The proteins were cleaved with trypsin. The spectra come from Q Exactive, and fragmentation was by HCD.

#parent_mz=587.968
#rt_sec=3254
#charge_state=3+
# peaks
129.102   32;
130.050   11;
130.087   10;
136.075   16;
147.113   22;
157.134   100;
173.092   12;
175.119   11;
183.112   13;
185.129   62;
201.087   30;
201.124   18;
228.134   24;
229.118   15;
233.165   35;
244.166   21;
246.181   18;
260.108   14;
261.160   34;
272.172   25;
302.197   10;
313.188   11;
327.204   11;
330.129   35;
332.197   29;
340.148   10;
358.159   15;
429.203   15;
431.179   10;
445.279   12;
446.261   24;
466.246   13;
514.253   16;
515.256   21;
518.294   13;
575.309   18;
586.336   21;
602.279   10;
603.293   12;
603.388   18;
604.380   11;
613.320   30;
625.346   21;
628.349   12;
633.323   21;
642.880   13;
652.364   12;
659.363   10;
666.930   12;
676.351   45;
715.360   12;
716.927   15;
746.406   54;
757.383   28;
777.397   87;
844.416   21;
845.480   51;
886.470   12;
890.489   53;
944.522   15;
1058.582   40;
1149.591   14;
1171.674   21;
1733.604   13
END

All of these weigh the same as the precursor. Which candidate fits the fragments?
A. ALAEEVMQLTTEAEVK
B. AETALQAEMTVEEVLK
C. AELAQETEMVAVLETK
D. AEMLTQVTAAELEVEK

(A)
Tally of matched b and y ions: 11 for A, 2 for B, 3 for C and 3 for D.

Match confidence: 0.99
Interpreted peaks:
| m/z | ion |
|---|---|
| 129.102 | y1-H2O |
| 130.087 | y1-NH3 |
| 147.113 | y1 |
| 157.134 | a2 |
| 185.129 | b2 |
| 246.181 | y2 |
| 330.129 | AEE internal |
| 358.159 | EEV internal |
| 431.179 | TEAE internal |
| 446.261 | y4 |
| 514.253 | b5 |
| 575.309 | y5 |
| 613.320 | b6 |
| 676.351 | y6 |
| 777.397 | y7 |
| 890.489 | y8 |
| 1149.591 | y10 |